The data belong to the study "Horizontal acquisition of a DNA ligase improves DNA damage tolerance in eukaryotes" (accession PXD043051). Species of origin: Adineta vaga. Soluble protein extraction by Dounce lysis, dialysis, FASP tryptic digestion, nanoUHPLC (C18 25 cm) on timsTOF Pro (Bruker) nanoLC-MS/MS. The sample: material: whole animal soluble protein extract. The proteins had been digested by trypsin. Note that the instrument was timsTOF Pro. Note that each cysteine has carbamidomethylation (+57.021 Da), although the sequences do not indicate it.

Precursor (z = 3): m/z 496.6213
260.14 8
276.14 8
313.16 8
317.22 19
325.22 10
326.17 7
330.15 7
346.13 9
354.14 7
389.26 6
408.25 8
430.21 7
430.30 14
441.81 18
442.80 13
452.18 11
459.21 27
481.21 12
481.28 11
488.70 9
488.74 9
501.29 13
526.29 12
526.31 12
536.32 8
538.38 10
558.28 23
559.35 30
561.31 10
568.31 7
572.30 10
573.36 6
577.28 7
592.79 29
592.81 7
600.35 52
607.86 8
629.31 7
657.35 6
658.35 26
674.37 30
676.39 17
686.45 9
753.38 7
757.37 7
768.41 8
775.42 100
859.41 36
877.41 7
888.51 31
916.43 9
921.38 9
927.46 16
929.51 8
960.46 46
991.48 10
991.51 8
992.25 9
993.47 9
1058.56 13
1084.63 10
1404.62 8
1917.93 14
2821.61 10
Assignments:
  317.22 y3
  430.30 y4
  559.35 y5
  674.37 y6
  775.42 y7
  888.51 y8
  1084.63 y10
  501.29 b4
  600.35 b5
  929.51 b8
  1058.56 b9
  657.35 y6-17
  325.22 internal KPV
  346.13 internal TDE
  459.21 internal ITDE
Top candidate: FQKPVITDELVAK, probability 99%
Mods: none
Formula: C69H114N16O20
Theoretical neutral mass: 1486.8395 Da
Matched intensity: 40%
Measured neutral mass: 1486.842 Da
Order not fixed by the main ion series: F1-K3, V11-K13